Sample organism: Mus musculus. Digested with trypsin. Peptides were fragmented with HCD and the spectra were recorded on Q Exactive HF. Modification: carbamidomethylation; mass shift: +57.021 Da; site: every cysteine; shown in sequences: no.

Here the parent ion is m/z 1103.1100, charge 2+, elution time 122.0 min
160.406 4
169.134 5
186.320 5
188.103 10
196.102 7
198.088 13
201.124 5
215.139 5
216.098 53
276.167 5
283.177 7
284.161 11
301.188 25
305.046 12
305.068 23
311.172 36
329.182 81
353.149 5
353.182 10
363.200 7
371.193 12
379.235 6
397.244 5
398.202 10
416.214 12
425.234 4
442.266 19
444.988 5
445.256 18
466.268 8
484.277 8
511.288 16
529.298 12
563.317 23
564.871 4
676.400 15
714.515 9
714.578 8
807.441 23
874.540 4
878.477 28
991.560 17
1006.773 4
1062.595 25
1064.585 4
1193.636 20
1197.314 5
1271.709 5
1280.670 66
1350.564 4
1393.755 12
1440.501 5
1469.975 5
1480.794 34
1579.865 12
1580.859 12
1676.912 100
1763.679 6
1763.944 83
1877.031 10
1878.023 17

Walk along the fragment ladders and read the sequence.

Precursor neutral mass is 2204.205 Da (m/z 1103.1100, charge state 2+).

y fragments, read from the C-terminus, starting with one water and one proton (19.018):
y2 276.167: +257.149 = a gap that could be E + K, or R + T
y3 363.200: +87.033 = S
y5 563.317: +200.117 = a gap that could be L/I + S, or T + V
y6 676.400: +113.083 = L/I
y7 807.441: +131.041 = M
y8 878.477: +71.036 = A
y9 991.560: +113.083 = L/I
y10 1062.595: +71.035 = A
y11 1193.636: +131.041 = M
y12 1280.670: +87.034 = S
y13 1393.755: +113.085 = L/I
y14 1480.794: +87.039 = S
y15 1579.865: +99.071 = V
y16 1676.912: +97.047 = P
y17 1763.944: +87.032 = S
y18 1877.031: +113.087 = L/I
How far from the last y ion to MH+? 328.18 = a stretch that the mass alone does not identify

The b ions, taken from the N-terminus, build up from a proton (1.007):
b2 216.098: +215.091 = a gap that could be N + T, or Q + S
b3 329.182: +113.084 = L/I
b4 442.266: +113.084 = L/I
b5 529.298: +87.032 = S

So far the sequence reads (215.091 Da)LLSPVSLSMALAML(200.117 Da)S(257.149 Da), with masses in place of the unread parts. Read L as L or I.

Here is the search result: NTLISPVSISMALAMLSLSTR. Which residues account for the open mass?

215.091 Da is NT, whose residues add up to 215.091.
200.117 Da is SL, whose residues add up to 200.116.
257.149 Da is TR, whose residues add up to 257.149.
Its calculated mass is 2204.191 Da, and the precursor gives 2204.205.

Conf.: very high, 99%
Annotation: 188.103 a2, 198.088 b2-H2O, 201.124 int. IS, 215.139 int. TL, 216.098 b2, 276.167 y2, 284.161 int. SPV, 301.188 a3, 311.172 b3-H2O, 329.182 b3, 363.200 y3, 371.193 int. SPVS, 397.244 int. ISPV, 442.266 b4, 484.277 int. PVSIS, 511.288 b5-H2O, 529.298 b5, 563.317 y5, 676.400 y6, 807.441 y7, 878.477 y8, 991.560 y9, 1062.595 y10, 1193.636 y11, 1280.670 y12, 1393.755 y13, 1480.794 y14, 1579.865 y15, 1580.859 y15 isotope, 1676.912 y16, 1763.944 y17, 1877.031 y18, 1878.023 y18 isotope